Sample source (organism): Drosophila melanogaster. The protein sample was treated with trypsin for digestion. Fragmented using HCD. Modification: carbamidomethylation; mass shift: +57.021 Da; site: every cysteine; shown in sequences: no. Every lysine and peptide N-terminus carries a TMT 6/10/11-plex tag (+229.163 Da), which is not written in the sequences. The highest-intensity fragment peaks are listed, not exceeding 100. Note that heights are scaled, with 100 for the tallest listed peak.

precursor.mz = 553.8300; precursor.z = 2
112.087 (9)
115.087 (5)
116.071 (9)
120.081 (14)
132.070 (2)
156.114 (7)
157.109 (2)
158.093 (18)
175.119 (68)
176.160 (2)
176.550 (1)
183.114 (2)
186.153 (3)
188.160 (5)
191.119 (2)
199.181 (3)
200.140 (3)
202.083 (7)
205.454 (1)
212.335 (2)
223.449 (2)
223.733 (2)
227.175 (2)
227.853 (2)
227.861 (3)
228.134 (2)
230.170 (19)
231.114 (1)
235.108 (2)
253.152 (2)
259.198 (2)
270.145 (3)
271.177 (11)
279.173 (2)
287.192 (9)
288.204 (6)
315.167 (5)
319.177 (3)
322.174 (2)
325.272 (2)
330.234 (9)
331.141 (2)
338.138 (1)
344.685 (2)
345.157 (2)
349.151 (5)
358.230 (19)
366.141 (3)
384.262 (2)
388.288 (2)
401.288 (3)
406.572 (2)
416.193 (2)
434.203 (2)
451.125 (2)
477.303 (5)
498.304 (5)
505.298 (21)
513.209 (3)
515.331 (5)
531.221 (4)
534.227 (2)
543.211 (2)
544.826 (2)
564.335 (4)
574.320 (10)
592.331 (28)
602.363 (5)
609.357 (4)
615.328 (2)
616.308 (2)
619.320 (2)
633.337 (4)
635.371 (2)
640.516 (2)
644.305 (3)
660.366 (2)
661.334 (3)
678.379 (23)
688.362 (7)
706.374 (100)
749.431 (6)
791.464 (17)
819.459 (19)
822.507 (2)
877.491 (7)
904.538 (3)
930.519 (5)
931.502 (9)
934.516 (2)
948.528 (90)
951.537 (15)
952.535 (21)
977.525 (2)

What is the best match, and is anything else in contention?
1) GAFSNILR - 0.99

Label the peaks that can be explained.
{"y1": 175.119, "y2": 288.204, "y3": 401.288, "y4": 515.331, "y5": 602.363, "y6": 749.431, "b1": 287.192, "b2": 358.230, "b3": 505.298, "b4": 592.331, "b5": 706.374, "b6": 819.459, "y1-H2O": 157.109, "y1-NH3": 158.093, "y2-NH3": 271.177, "y3-NH3": 384.262, "y4-NH3": 498.304, "b4-H2O": 574.320, "b5-H2O": 688.362, "a1": 259.198, "a2": 330.234, "a3": 477.303, "a4": 564.335, "a5": 678.379, "a6": 791.464, "parent-H2O²⁺": 544.826, "int. IL-CO": 199.181, "int. NI-CO": 200.140, "int. SN": 202.083, "int. IL": 227.175, "int. NI": 228.134, "int. FS": 235.108, "int. SNI": 315.167, "int. FSN-H2O": 331.141, "int. FSN": 349.151, "R-NH3 immonium": 112.087, "F immonium": 120.081, "tag ion": 230.170}

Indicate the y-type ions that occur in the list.
y1, y2, y3, y4, y5 and y6.